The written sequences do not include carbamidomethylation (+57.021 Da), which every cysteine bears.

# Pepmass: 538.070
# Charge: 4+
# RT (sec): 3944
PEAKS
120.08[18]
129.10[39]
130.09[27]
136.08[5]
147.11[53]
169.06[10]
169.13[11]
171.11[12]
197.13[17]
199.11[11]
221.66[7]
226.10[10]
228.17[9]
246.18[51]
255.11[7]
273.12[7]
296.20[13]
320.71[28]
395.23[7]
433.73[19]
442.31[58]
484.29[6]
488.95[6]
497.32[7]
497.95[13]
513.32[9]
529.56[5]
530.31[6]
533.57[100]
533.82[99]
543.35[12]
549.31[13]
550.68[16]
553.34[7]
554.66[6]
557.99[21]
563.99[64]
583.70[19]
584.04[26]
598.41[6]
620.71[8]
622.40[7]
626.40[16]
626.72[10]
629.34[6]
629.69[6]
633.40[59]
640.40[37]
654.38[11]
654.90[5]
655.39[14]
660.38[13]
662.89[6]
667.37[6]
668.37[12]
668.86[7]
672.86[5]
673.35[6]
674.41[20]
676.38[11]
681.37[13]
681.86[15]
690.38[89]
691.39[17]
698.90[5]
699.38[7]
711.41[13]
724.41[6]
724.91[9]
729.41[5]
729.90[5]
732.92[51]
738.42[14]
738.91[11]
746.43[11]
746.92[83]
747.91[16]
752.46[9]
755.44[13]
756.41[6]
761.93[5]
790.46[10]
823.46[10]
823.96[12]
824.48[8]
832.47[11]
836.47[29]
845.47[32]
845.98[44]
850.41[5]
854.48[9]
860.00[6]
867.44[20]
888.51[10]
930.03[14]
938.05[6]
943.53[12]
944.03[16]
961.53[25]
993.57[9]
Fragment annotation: {"y1 +K": 147.11, "y2 +V": 246.18, "y4 +PV": 442.31, "y4^2+": 221.66, "y5 +T": 543.35, "y6 +P": 640.40, "y6^2+": 320.71, "y12^2+": 633.40, "y15^3+ +RLD": 550.68, "y16^3+ +V": 583.70, "y17^3+ +Q": 626.40, "y18^3+ +S": 655.39, "y19^3+ +G": 674.41, "b3 +QGS": 273.12, "b13^2+": 698.90, "b14^2+ +I": 755.44, "b16^2+ +PT": 854.48, "y1-18": 129.10, "y1-17": 130.09, "y2-18": 228.17, "y6-18": 622.40, "b2-17": 169.06, "b3-18": 255.11, "b8-17": 867.44, "b8-18^2+": 433.73, "b13-17^2+": 690.38, "b14-18^2+": 746.43, "b14-17^2+": 746.92, "b16-18^2+": 845.47, "b16-17^2+": 845.98, "b18-18^2+": 943.53, "b18-17^2+": 944.03, "b19-17^2+": 993.57, "prec-18^4+": 533.57, "prec-17^4+": 533.82, "internal-PV-28": 169.13, "internal-GI": 171.11, "internal-PV": 197.13, "internal-PT": 199.11, "internal-PVV": 296.20, "internal-PTPV": 395.23, "internal-QVRL": 497.32, "y16^3+ isotope": 584.04}
Likeliest peptide: QGSQVRLDVRVTGIPTPVVK (prob. 0.99)
Mods: none; Molecular formula: C94H165N29O28; Theoretical neutral mass: 2148.2379 Da; Cleavages seen: 12 of 19; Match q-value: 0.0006; Measured neutral mass: 2148.251 Da; Stretches of unproven order: R6-D8, V9-G13, P17-V18

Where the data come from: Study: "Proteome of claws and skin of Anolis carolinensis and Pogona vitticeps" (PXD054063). Organisms in this study: Anolis carolinensis and Pogona vitticeps. The sample: material: back skin. Proteolytic enzyme: trypsin. Instrument: Orbitrap Exploris 480 (fragmentation by HCD).